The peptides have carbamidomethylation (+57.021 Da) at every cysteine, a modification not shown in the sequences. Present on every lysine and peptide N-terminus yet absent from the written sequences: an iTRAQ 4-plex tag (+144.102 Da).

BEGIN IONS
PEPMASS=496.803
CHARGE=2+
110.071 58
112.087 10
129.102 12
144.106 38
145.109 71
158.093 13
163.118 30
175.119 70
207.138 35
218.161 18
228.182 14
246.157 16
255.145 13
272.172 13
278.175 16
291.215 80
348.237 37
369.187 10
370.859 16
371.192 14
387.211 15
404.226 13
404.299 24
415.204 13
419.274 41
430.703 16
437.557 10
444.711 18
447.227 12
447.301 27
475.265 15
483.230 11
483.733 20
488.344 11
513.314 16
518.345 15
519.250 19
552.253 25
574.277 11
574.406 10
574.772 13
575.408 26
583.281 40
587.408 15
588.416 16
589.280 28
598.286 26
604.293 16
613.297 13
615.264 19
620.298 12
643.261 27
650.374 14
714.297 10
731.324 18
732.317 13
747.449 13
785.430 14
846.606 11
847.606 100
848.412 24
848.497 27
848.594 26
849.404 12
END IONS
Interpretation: TASAVAGK [firm, 99%]
Theoretical neutral mass: 991.5906 Da
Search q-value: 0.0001
Protein match: 26S proteasome non-ATPase regulatory subunit 1 (Psmd1, Q3TXS7)
Residues: 303-310
Measured neutral mass: 991.591 Da
Labelled peaks:
291.215 y1
145.109 tag ion
419.274 y3
348.237 y2
218.161 a1
246.157 b1
475.265 b4
518.345 y4
404.226 b3
747.449 y7

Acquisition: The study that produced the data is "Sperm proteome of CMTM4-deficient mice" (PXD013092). The specimen is from Mus musculus. Cmtm4 knockout mice made by CRISPR-Cas9 show male infertility. Sperm proteins from pooled knockout and wild-type mice were compared by iTRAQ-labelled quantitative proteomics. Sample details: material: sperm; itraq mix: Cmtm4 knockout and wild type. Digestion protease: trypsin. What were the spectra measured on? Q Exactive.